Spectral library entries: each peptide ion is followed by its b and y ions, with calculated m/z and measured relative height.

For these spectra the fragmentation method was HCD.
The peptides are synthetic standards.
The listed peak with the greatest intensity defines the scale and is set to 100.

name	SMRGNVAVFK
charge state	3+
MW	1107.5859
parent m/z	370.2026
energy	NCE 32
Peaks
147.113 Th, 95 "y1+"
197.128 Th, 15 "y3++"
294.181 Th, 93 "y2+"
375.181 Th, 6 "b3+"
393.250 Th, 33 "y3+"
432.202 Th, 4 "b4+"
464.287 Th, 36 "y4+"
511.284 Th, 4 "y9++"
546.245 Th, 100 "b5+"
645.314 Th, 25 "b6+"
716.351 Th, 4 "b7+"

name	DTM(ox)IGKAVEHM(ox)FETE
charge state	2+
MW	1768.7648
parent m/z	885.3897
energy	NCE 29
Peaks
148.060 Th, 13 "y1+"
217.082 Th, 14 "b2+"
249.108 Th, 36 "y2+"
364.117 Th, 100 "b3+"
378.151 Th, 9 "y3+"
477.201 Th, 22 "b4+"
525.219 Th, 14 "y4+"
534.223 Th, 17 "b5+"
549.766 Th, 42 "b10++"
623.284 Th, 74 "b11++"
647.293 Th, 10 "y11++"
662.318 Th, 3 "b6+"
696.818 Th, 37 "b12++"
703.835 Th, 19 "y12++"
733.355 Th, 18 "b7+"
761.339 Th, 73 "b13++"
777.352 Th, 13 "y13++"
809.313 Th, 34 "y6+"
811.863 Th, 30 "b14++"
827.876 Th, 14 "y14++"
832.423 Th, 25 "b8+"
938.356 Th, 18 "y7+"
961.466 Th, 24 "b9+"
1037.424 Th, 11 "y8+"
1098.525 Th, 22 "b10+"
1108.462 Th, 21 "y9+"
1236.557 Th, 7 "y10+"
1245.560 Th, 8 "b11+"
1293.578 Th, 28 "y11+"
1406.662 Th, 4 "y12+"

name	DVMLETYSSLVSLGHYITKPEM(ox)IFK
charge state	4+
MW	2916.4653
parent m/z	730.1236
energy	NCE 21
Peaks
215.103 Th, 52 "b2+"
346.143 Th, 33 "b3+"
459.227 Th, 9 "b4+"
588.270 Th, 7 "b5+"
689.371 Th, 10 "y18+++"
743.726 Th, 15 "y19+++"
777.408 Th, 40 "y20+++"
820.422 Th, 75 "y21+++"
840.445 Th, 11 "y14++"
858.117 Th, 80 "y22+++"
889.979 Th, 6 "y15++"
901.797 Th, 100 "y23+++"
1033.553 Th, 6 "y18++"

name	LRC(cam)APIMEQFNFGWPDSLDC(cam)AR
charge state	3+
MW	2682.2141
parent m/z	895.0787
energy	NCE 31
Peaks
175.119 Th, 6 "y1+"
246.156 Th, 2 "y2+"
406.187 Th, 14 "y3+"
467.208 Th, 21 "y8++"
486.244 Th, 4 "b8++"
501.260 Th, 9 "b4+"
521.214 Th, 8 "y4+"
550.273 Th, 3 "b9++"
560.248 Th, 2 "y9++"
623.807 Th, 3 "b10++"
634.298 Th, 3 "y5+"
711.397 Th, 14 "b6+"
721.330 Th, 24 "y6+"
754.363 Th, 5 "b12++"
836.357 Th, 10 "y7+"
842.438 Th, 12 "b7+"
933.409 Th, 100 "y8+"
971.480 Th, 10 "b8+"
1099.539 Th, 8 "b9+"
1119.489 Th, 5 "y9+"
1176.510 Th, 21 "y10+"
1246.607 Th, 3 "b10+"
1323.579 Th, 5 "y11+"
1360.650 Th, 5 "b11+"
1437.622 Th, 3 "y12+"
1564.740 Th, 7 "b13+"
1750.819 Th, 2 "b14+"

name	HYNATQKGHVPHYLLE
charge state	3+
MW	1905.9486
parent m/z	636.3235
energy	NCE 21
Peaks
148.060 Th, 34 "y1+"
261.145 Th, 63 "y2+"
301.130 Th, 36 "b2+"
374.229 Th, 14 "y3+"
486.210 Th, 4 "b4+"
519.249 Th, 20 "b9++"
532.780 Th, 14 "y9++"
537.292 Th, 14 "y4+"
568.783 Th, 82 "b10++"
617.310 Th, 9 "b11++"
685.839 Th, 50 "b12++"
715.316 Th, 8 "b6+"
767.371 Th, 41 "b13++"
771.404 Th, 47 "y6+"
803.920 Th, 37 "y14++"
823.913 Th, 100 "b14++"
843.411 Th, 9 "b7+"
880.455 Th, 28 "b15++"
885.452 Th, 32 "y15++"
1064.552 Th, 10 "y9+"

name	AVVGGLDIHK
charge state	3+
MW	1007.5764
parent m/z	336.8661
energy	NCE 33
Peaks
147.113 Th, 20 "y1+"
171.113 Th, 46 "b2+"
284.172 Th, 100 "y2+"
313.187 Th, 7 "y5++"
341.698 Th, 11 "y6++"
370.208 Th, 9 "y7++"
397.256 Th, 31 "y3+"
512.283 Th, 47 "y4+"
625.367 Th, 9 "y5+"
682.388 Th, 15 "y6+"
739.410 Th, 71 "y7+"

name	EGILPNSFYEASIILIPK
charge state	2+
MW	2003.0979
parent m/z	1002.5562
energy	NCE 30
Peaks
147.113 Th, 7 "y1+"
187.071 Th, 38 "b2+"
244.166 Th, 100 "y2+"
300.155 Th, 93 "b3+"
357.250 Th, 14 "y3+"
413.239 Th, 7 "b4+"
470.334 Th, 8 "y4+"
510.292 Th, 1 "b5+"
583.418 Th, 6 "y5+"
624.335 Th, 1 "b6+"
696.502 Th, 2 "y6+"
783.534 Th, 5 "y7+"
796.440 Th, 18 "y14++"
852.982 Th, 5 "y15++"
854.571 Th, 6 "y8+"
858.436 Th, 1 "b8+"
983.614 Th, 8 "y9+"
1021.499 Th, 1 "b9+"
1146.677 Th, 10 "y10+"
1150.542 Th, 1 "b10+"
1221.579 Th, 1 "b11+"
1293.745 Th, 4 "y11+"
1308.611 Th, 1 "b12+"
1380.777 Th, 5 "y12+"
1421.695 Th, 1 "b13+"
1494.820 Th, 3 "y13+"
1534.779 Th, 1 "b14+"
1591.873 Th, 19 "y14+"
1704.957 Th, 1 "y15+"

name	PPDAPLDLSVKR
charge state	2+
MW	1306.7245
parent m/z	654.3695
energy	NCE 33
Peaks
175.119 Th, 32 "y1+"
195.113 Th, 5 "b2+"
303.214 Th, 4 "y2+"
310.140 Th, 31 "b3+"
381.177 Th, 35 "b4+"
402.282 Th, 2 "y3+"
415.758 Th, 1 "y7++"
464.285 Th, 27 "y8++"
478.230 Th, 1 "b5+"
489.314 Th, 10 "y4+"
499.803 Th, 28 "y9++"
557.317 Th, 5 "y10++"
591.314 Th, 3 "b6+"
602.398 Th, 49 "y5+"
605.843 Th, 100 "y11++"
706.341 Th, 21 "b7+"
717.425 Th, 17 "y6+"
819.425 Th, 2 "b8+"
830.509 Th, 14 "y7+"
906.457 Th, 2 "b9+"
927.562 Th, 99 "y8+"
998.599 Th, 39 "y9+"
1005.525 Th, 2 "b10+"
1113.626 Th, 31 "y10+"
1133.620 Th, 7 "b11+"
1210.679 Th, 42 "y11+"

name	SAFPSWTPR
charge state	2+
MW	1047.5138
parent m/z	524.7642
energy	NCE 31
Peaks
159.076 Th, 9 "b2+"
175.119 Th, 1 "y1+"
272.172 Th, 4 "y2+"
306.145 Th, 4 "b3+"
372.195 Th, 52 "y6++"
373.219 Th, 6 "y3+"
445.730 Th, 12 "y7++"
559.299 Th, 13 "y4+"
646.331 Th, 28 "y5+"
743.383 Th, 100 "y6+"
890.452 Th, 8 "y7+"